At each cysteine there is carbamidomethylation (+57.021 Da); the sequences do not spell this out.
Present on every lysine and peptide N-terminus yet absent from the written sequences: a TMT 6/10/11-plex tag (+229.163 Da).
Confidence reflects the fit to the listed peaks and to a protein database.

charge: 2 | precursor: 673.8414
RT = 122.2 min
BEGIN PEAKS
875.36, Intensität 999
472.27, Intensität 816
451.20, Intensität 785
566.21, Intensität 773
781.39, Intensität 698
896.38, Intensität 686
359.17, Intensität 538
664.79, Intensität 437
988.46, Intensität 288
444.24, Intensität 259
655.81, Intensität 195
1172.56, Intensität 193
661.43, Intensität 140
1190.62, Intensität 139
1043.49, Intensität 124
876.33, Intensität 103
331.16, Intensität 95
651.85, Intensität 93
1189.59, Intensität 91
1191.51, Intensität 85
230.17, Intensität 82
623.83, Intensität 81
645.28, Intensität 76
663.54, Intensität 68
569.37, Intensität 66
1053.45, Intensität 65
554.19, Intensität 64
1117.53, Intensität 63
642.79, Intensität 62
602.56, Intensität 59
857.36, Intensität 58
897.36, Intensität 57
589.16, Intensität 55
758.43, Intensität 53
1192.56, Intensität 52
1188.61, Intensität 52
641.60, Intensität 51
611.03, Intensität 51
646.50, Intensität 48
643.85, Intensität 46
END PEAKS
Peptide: EIPPDDFER - 99%
PTMs: only the fixed ones
Error: -2.6 ppm
Explained intensity: 80%
Backbone bonds with an ion: 7 of 8
Order taken from the database: P4-D5
What each peak is:
y3	451.20
y4	566.21
y7	875.36
y8	988.46
b1	359.17
b2	472.27
b3	569.37
b5	781.39
b6	896.38
b7	1043.49
b8	1172.56
y7-H2O	857.36
a1	331.16
a2	444.24
prec-H2O++	664.79
y7 iso1	876.33
b6 iso1	897.36

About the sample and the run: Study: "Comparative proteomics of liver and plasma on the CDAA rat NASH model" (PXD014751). The analysed material came from Rattus norvegicus. Recorded for this sample: strain: Han Wistar (RjHan:WI); time: 12 weeks on diet; diet: CDAA and CSAA animals mixed in one TMT plex. The protein sample was treated with trypsin for digestion. Tandem mass spectra were obtained on Orbitrap Fusion Lumos by means of CID fragmentation. Fragments were measured at unit resolution, so match them within 0.5 m/z.